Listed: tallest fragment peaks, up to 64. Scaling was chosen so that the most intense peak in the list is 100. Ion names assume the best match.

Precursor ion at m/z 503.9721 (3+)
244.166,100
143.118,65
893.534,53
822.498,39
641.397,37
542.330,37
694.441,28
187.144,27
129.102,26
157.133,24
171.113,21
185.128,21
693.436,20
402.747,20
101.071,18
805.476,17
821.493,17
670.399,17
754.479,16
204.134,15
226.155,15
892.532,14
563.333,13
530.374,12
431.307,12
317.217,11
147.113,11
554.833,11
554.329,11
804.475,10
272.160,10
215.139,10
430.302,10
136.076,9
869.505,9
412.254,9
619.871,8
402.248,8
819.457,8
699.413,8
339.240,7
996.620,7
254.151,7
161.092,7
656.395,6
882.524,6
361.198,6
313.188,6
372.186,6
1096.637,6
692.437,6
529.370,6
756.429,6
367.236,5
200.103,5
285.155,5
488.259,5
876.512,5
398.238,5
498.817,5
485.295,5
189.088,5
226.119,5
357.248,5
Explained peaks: 147.113 = y1 +K, 244.166 = y2 +P, 357.248 = y3 +I, 542.330 = y6 +GGA, 641.397 = y7 +V, 754.479 = y8 +I, 996.620 = y10 +NK, 498.817 = y10++, 563.333 = y11++ +E, 619.871 = y12++ +I, 670.399 = y13++ +T, 171.113 = b2 +GL, 272.160 = b3 +T, 756.429 = b7, 869.505 = b8 +I, 129.102 = y1-H2O, 226.155 = y2-H2O, 339.240 = y3-H2O, 554.329 = y11-H2O++, 254.151 = b3-H2O, 367.236 = b4-H2O, 143.118 = a2, 187.144 = internal-LT-CO, 215.139 = internal-LT, 285.155 = internal-VGGA, 372.186 = internal-ENK, 554.833 = y11-H2O++ 13C
Proposed peptide: GLTIENKIVGGAIPK (near certain)
Mods: none
Formula: C68H120N18O20
Mass error: +1.2 ppm
Backbone bonds with an ion: 10 of 14
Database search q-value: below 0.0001
Organism: Akkermansia muciniphila
Observed mass: 1508.894 Da
Stretches of unproven order: G1-L2, N6-K7, G10-A12
Likely co-fragmented peptide: IAQYVLLGK (2+, m/z 502.81): 185.128 = b2, 204.134 = y2, 313.188 = b3, 317.217 = y3, 430.302 = y4, 529.370 = y5, 692.437 = y6

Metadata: Species: Akkermansia muciniphila ATCC BAA-835. Sample details: strain: MucT (ATCC BAA-835); material: cells; medium: basal medium; treatment: vehicle control; time: 21 h. The proteins underwent trypsin digestion. Acquisition details: instrument Orbitrap Exploris 480, fragmentation HCD.